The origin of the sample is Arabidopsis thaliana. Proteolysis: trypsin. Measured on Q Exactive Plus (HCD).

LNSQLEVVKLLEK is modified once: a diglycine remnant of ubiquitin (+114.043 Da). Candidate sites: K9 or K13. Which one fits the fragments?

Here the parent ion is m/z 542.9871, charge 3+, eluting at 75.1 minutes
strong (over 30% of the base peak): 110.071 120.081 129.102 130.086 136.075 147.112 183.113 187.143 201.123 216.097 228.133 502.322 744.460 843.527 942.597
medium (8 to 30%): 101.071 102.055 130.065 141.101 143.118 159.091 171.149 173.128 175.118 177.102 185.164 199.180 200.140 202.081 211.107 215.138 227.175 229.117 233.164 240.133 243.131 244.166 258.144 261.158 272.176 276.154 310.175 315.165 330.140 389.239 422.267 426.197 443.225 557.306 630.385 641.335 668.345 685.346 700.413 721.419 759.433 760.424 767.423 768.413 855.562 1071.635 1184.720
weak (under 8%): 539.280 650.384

Ion evidence (y1 at 147.112, y3 at 389.239 and y4 at 502.322) fits K9, not K13. So it is K9: LNSQLEVVK[GG]LLEK.

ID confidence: 0.99
Annotation:
m/z 147.112: y1
m/z 276.154: y2
m/z 389.239: y3
m/z 502.322: y4
m/z 744.460: y5
m/z 843.527: y6
m/z 422.267: y6(2+)
m/z 942.597: y7
m/z 1071.635: y8
m/z 1184.720: y9
m/z 700.413: y11(2+)
m/z 228.133: b2
m/z 315.165: b3
m/z 443.225: b4
m/z 685.346: b6
m/z 129.102: y1-H2O
m/z 130.086: y1-NH3
m/z 258.144: y2-H2O
m/z 211.107: b2-NH3
m/z 426.197: b4-NH3
m/z 539.280: b5-NH3
m/z 200.140: a2
m/z 330.140: int NSQ
m/z 101.071: imm Q
m/z 102.055: imm E